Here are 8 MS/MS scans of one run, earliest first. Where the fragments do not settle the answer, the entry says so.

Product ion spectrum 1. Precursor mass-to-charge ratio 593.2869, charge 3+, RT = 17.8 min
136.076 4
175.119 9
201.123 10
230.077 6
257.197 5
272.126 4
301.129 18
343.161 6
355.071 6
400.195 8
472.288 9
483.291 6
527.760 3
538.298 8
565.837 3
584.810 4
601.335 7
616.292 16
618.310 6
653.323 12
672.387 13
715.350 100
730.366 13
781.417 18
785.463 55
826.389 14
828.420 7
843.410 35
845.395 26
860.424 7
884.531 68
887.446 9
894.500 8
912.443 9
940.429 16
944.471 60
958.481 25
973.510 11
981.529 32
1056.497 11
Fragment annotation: nothing assigned
Assignment: no confident match

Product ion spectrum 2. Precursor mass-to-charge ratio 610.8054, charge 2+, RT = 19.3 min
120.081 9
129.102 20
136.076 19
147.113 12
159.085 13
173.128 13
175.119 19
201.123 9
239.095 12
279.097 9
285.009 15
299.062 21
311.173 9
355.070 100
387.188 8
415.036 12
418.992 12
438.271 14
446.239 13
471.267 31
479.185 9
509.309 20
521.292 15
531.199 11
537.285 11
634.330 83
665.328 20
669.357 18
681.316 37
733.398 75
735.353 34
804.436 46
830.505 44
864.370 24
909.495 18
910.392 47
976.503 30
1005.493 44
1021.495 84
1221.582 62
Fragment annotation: nothing assigned
Assignment: unidentified

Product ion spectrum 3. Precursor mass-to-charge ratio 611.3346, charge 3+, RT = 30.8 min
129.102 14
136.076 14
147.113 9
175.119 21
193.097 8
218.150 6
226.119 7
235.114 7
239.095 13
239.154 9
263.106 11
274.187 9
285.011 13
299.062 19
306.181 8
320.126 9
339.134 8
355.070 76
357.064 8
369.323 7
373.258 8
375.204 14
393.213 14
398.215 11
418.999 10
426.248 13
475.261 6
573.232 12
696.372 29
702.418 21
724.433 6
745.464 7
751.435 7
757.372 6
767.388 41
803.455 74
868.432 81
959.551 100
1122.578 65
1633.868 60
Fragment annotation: nothing assigned
Assignment: no reliable match

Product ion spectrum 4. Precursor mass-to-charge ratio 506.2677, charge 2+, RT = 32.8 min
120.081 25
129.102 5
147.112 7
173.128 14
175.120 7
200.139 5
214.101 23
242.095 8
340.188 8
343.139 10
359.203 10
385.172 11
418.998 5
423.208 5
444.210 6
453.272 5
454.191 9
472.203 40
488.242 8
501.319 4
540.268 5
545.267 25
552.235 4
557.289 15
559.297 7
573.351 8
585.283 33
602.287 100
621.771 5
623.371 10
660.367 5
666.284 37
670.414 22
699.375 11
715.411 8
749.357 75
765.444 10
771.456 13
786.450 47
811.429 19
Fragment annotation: nothing assigned
Assignment: unassigned

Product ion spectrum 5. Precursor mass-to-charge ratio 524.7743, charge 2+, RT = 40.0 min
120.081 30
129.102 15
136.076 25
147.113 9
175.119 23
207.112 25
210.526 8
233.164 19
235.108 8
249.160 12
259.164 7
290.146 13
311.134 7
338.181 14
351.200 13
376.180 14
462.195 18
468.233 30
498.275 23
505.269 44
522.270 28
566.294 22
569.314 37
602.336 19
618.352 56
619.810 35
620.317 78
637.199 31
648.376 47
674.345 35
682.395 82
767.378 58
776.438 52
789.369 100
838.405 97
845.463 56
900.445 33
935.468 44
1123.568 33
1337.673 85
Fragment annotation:
y1: 147.113
y3: 351.200
y6: 767.378
y7: 838.405
y8: 935.468
y8^2: 468.233
b5: 569.314
y1-18: 129.102
Imm-F: 120.081
Assignment: LPATWEGFK
How sure: 85%
Formula: C51H73N11O13
Precursor error: -4.7 ppm
Matched intensity: 24%

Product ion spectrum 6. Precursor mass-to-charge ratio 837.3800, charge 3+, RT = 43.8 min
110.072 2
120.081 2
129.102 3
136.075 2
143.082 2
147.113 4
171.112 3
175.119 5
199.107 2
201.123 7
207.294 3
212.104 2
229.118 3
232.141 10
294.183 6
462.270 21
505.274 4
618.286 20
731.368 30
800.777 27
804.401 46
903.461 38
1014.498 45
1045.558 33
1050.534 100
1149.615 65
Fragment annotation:
y1: 175.119
y2: 232.141
y6: 618.286
y7: 731.368
y9: 1014.498
b2: 229.118
a2: 201.123
Imm-H: 110.072
Imm-F: 120.081
Assignment: DIETDSTHTFPDHPWLSSPDGR
How sure: 90%
Formula: C109H156N30O39
Precursor error: +1.4 ppm
Matched intensity: 26%

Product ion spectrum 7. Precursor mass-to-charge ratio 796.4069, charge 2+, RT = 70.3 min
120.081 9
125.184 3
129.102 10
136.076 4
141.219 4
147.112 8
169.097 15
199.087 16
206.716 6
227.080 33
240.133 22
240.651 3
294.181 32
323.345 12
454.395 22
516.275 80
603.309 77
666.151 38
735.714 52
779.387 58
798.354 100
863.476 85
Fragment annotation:
y1: 147.112
y5: 516.275
y6: 603.309
y8: 863.476
y1-18: 129.102
internal PAA: 240.133
Imm-F: 120.081
Assignment: DVPAAFQFLSPGSQK
How sure: 80%

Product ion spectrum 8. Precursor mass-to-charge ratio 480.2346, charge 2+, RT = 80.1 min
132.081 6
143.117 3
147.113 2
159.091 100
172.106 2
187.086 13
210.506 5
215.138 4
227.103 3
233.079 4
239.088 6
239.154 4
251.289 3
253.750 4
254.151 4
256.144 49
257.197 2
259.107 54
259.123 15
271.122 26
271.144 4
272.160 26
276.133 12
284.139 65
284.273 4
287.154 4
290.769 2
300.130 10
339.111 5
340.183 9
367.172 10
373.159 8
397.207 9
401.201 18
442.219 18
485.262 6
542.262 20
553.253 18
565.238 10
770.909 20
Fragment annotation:
y2: 276.133
b3: 272.160
b4: 401.201
b3-18: 254.151
internal GLEP: 397.207
Imm-W: 159.091
Assignment: TGLEPWWA
How sure: 40%

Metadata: The specimen is from Chlamydomonas reinhardtii. Sample details: material: cells, membrane-enriched pellet; treatment: control (UV-B blocked); time: 16 h; medium: High Salt Medium. The protease used was trypsin. Spectrometer: Q Exactive HF.